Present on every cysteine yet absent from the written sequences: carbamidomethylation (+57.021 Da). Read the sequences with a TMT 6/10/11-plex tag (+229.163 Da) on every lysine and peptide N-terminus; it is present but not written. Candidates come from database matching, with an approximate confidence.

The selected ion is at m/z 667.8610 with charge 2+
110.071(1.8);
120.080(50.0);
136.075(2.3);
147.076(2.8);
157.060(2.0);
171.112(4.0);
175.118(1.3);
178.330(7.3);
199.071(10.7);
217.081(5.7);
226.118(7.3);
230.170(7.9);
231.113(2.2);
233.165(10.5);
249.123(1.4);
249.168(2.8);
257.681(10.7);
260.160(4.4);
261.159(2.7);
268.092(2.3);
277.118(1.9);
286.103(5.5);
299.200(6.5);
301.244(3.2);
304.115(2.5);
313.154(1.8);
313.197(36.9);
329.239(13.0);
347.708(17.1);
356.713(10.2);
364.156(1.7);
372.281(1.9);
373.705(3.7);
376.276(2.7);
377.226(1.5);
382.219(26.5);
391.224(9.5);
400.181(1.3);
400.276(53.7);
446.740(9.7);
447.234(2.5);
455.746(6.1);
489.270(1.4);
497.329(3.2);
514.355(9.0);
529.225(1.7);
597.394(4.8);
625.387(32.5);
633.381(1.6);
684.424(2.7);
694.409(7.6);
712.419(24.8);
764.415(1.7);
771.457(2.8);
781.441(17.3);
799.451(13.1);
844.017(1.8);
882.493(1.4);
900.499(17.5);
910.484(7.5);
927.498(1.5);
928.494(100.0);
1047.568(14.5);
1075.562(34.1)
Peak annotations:
- y2+, 147.076
- y3+, 260.160
- b1+, 329.239
- b2+, 400.276
- b3+, 497.329
- b4+, 625.387
- b5+, 712.419
- b6+, 799.451
- b7+, 928.494
- b8+, 1075.562
- b5-H2O+, 694.409
- b6-H2O+, 781.441
- b7-H2O+, 910.484
- a1+, 301.244
- a2+, 372.281
- a4+, 597.394
- a5+, 684.424
- a6+, 771.457
- a7+, 900.499
- a8+, 1047.568
- internal-IG, 171.112
- internal-SE-H2O, 199.071
- internal-SE, 217.081
- internal-PQ, 226.118
- internal-FI-CO, 233.165
- internal-EF-CO, 249.123
- internal-FI, 261.159
- internal-EF, 277.118
- internal-SSE-H2O, 286.103
- internal-SSE, 304.115
- internal-PQSS, 400.181
- internal-PQSSE, 529.225
- imm. F, 120.080
- whole tag, 230.170
Possible peptides:
1. VAPQSSEFIGA (near certain, 99%)
PTMs: only the fixed ones
Calculated monoisotopic mass: 1333.7081 Da
Error: -0.5 ppm
Matched intensity: 72%
From protein: Epidermal growth factor receptor (EGFR, P00533)
Protein's organism: Homo sapiens
Residues the ladder does not order: G10-A11

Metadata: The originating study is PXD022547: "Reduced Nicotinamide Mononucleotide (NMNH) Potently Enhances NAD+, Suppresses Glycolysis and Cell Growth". organism=Homo sapiens. Experimental condition: material: cultured cells. Proteins were cut into peptides with trypsin. The mass spectrometer used was Orbitrap Fusion Lumos, with HCD as the fragmentation method.